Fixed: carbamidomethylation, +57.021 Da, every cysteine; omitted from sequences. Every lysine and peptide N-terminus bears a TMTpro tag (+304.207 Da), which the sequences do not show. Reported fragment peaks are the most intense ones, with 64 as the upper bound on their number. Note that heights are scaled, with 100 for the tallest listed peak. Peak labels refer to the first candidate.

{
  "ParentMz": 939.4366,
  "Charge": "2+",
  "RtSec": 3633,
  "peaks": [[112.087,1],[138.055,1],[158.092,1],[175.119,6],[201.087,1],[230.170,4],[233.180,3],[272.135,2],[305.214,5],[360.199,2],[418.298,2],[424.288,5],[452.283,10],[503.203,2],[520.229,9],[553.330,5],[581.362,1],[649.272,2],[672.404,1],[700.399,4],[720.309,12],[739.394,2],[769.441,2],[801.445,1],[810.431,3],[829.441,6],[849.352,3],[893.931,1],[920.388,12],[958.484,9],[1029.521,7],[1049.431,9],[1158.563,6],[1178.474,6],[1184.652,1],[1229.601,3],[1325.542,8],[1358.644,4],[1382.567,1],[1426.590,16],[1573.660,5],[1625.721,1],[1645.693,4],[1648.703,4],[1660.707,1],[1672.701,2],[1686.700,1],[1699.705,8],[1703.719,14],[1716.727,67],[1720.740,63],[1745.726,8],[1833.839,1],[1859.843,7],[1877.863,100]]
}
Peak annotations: y1 at 175.119, y3 at 360.199, y4 at 520.229, y5 at 649.272, y6 at 720.309, y7 at 849.352, y8 at 920.388, y9 at 1049.431, y10 at 1178.474, y11 at 1325.542, y12 at 1426.590, b1 at 452.283, b2 at 553.330, b3 at 700.399, b4 at 829.441, b5 at 958.484, b6 at 1029.521, b7 at 1158.563, b8 at 1229.601, b9 at 1358.644, y1-NH3 at 158.092, y2-NH3 at 272.135, y4-NH3 at 503.203, a1 at 424.288, a3 at 672.404, a4 at 801.445, precursor at 1877.863, Imm-R-NH3 at 112.087, cleaved tag at 305.214
Peptide: FTFEEAEAECANR
How sure: very high, 99%
Close rivals: none
Calculated mass: 1876.8586 Da
Error: +0.0 ppm
Bond coverage: 11 of 12
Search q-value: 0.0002
Source protein: Versican core protein (Fragments) (Vcan, Q9ERB4)
Residues: 261-273
Protein's organism: Rattus norvegicus
Order not fixed by the main ion series: A11-N12

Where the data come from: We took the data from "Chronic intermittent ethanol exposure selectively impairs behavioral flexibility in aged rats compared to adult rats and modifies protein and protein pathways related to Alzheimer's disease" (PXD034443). This one is from Rattus norvegicus. Experimental condition: material: hippocampus; time: young adult (8 weeks old at start); tmt mix: ethanol gavage and water gavage rats; fraction: 17. Protein cleavage by trypsin. Instrument of acquisition: Q Exactive HF.